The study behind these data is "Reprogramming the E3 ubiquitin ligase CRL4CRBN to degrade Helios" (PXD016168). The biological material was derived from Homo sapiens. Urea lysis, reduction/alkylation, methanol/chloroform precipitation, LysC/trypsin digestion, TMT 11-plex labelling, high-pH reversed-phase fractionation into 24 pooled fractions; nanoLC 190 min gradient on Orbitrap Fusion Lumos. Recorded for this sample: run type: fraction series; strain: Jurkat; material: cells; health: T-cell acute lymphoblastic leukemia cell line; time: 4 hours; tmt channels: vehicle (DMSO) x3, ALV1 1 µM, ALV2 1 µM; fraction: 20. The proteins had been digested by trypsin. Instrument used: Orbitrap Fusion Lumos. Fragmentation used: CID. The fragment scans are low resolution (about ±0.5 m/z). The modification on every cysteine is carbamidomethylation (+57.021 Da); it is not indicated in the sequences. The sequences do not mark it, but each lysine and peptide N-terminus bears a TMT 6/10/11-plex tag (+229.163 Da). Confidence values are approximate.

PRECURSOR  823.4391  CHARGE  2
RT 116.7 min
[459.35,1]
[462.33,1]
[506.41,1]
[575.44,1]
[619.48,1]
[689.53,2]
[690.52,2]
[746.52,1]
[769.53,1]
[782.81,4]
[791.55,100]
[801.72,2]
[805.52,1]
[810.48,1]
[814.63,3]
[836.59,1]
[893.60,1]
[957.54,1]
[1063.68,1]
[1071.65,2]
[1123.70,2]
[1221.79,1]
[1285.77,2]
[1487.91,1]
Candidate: MTLNFGTEM(ox)K
Probability: 90%
Modified residues: oxidation on M9
Chemical formula: C66[13C]8H122N14[15N]2O21S2
Mass error: +0.9 ppm
Matched intensity: 9%
Source protein: Cap-specific mRNA (nucleoside-2'-O-)-methyltransferase 2 (CMTR2, Q8IYT2)
Organism: Homo sapiens
Neutral mass: 1644.864 Da
Order not fixed by the main ion series: M1-T2, T7-E8, M9-K10
Annotation:
462.33: b2
575.44: b3
689.53: b4
814.63: precursor-H2O++
836.59: b5
893.60: b6
1123.70: b8